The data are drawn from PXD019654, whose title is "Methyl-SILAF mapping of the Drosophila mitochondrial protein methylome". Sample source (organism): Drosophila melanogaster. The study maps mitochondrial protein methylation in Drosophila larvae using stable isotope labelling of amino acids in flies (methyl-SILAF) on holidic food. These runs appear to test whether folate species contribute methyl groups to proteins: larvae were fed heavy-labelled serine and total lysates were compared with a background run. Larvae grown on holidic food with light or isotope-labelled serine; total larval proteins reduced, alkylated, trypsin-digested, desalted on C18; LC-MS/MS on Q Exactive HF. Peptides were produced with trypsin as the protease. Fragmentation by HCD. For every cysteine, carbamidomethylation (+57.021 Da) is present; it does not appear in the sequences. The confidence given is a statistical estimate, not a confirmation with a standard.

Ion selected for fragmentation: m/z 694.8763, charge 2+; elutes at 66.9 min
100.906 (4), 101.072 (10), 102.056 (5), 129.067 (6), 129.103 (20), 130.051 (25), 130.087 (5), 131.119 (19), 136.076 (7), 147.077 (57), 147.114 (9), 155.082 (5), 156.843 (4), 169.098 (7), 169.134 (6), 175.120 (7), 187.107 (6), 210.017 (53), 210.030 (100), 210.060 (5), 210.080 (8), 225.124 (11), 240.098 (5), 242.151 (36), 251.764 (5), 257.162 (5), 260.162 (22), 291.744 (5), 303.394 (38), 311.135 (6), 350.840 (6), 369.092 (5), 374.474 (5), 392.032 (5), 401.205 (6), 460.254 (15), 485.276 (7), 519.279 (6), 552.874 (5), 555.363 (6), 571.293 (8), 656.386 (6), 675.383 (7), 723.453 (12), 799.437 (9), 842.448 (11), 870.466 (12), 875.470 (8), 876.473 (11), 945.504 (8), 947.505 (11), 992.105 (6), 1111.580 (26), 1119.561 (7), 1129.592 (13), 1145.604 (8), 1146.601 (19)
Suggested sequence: KQLDSVQATGTIQ [99%]
Modified residues: none
Molecular formula: C58H101N17O22
Calculated mass: 1387.7307 Da
Bond coverage: 6 of 12
Observed mass: 1387.738 Da
Order not shown by the fragments: K1-Q2, L3-D4, S5-Q7, T9-T11
Fragment matches:
* 101.072 = imm. Q
* 129.067 = y1-18
* 130.051 = y1-17
* 147.077 = y1
* 242.151 = y2-18
* 257.162 = b2
* 260.162 = y2
* 401.205 = y4-17
* 485.276 = b4
* 519.279 = y5
* 799.437 = b7
* 870.466 = b8
* 1111.580 = b11-18
* 1129.592 = b11